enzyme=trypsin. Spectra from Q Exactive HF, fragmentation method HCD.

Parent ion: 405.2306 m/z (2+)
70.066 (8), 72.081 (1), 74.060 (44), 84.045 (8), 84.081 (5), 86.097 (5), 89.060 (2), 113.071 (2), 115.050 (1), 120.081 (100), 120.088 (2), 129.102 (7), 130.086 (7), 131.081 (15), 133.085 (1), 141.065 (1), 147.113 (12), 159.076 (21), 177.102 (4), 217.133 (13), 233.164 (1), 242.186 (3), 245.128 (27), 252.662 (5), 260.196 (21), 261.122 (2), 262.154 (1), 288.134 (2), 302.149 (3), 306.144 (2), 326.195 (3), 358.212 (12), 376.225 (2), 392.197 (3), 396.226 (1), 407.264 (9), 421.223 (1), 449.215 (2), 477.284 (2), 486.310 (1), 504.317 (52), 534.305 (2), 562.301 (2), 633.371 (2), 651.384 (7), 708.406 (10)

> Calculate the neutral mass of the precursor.
By the relation M = (m/z − 1.00728) × 2, M is 808.447 Da.

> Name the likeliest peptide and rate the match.
TGFPFLK
Reliability: 0.99
Alternative assignments: none close

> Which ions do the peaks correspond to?
70.07: imm(P)
74.06: a1
84.08: imm(K-NH3)
86.10: imm(L/I)
120.08: imm(F)
129.10: y1-H2O
130.09: y1-NH3
131.08: a2
141.07: b2-H2O
147.11: y1
159.08: b2
217.13: int. FP-CO
242.19: y2-H2O
245.13: int. FP
252.66: y4++
260.20: y2
288.13: b3-H2O
302.15: int. GFP
306.14: b3
326.20: y5++
358.21: int. PFL
392.20: int. FPF
396.23: p-H2O++
407.26: y3
449.22: int. GFPF
504.32: y4
651.38: y5
708.41: y6

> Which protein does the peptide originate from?
DUF4301 domain-containing protein (PBR_1929, D8DWA1), residues 28 to 34.

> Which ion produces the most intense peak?
The peak at m/z 120.081 belongs to imm(F), i.e. the immonium ion of phenylalanine.

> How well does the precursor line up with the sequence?
Theoretical m/z = 405.2314, thus error = -2.1 ppm.